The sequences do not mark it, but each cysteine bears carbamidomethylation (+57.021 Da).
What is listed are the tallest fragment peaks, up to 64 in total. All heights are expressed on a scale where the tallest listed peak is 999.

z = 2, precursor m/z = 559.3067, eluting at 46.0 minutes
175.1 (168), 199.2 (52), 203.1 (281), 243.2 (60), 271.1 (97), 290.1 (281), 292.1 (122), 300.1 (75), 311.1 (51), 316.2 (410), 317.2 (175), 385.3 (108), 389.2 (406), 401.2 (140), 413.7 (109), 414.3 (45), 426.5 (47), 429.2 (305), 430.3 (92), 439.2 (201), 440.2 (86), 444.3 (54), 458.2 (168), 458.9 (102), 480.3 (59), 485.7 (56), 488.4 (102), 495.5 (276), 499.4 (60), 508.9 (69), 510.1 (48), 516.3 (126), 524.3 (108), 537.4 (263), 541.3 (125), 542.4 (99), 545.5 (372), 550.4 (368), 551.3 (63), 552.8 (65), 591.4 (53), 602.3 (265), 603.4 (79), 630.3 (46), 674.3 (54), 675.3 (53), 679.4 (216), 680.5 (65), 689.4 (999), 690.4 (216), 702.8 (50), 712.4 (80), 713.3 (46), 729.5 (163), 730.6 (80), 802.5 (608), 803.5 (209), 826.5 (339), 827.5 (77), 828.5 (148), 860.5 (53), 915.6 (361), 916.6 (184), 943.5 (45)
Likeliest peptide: AMLLSNVVDR (confidence 0.99)
Molecular formula: C47H84N14O15S; Measured neutral mass: 1116.599 Da
Marked peaks: a(2) or y(1) at 175.1, b(2) at 203.1, y(2) at 290.1, b(3) at 316.2, y(3) at 389.2, a(4) at 401.2, b(4) at 429.2, b(4) isotope at 430.3, y(4) at 488.4, b(5) at 516.3, precursor-H2O++ at 550.4, y(5) at 602.3, y(5) isotope at 603.4, b(6) at 630.3, y(6) at 689.4, y(6) isotope at 690.4, b(7)-NH3 at 712.4, b(7)-NH3 isotope at 713.3, b(7) at 729.5, b(7) isotope at 730.6, y(7) at 802.5, y(7) isotope at 803.5, b(8) at 828.5, y(8) at 915.6, y(8) isotope at 916.6, b(9) at 943.5

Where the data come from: Organism: Cutibacterium granulosum DSM 20700. The peptides come from proteins digested with trypsin. Recorded with CID fragmentation (instrument: Orbitrap Fusion Lumos). Low-resolution MS/MS; allow 0.5 m/z on fragment masses.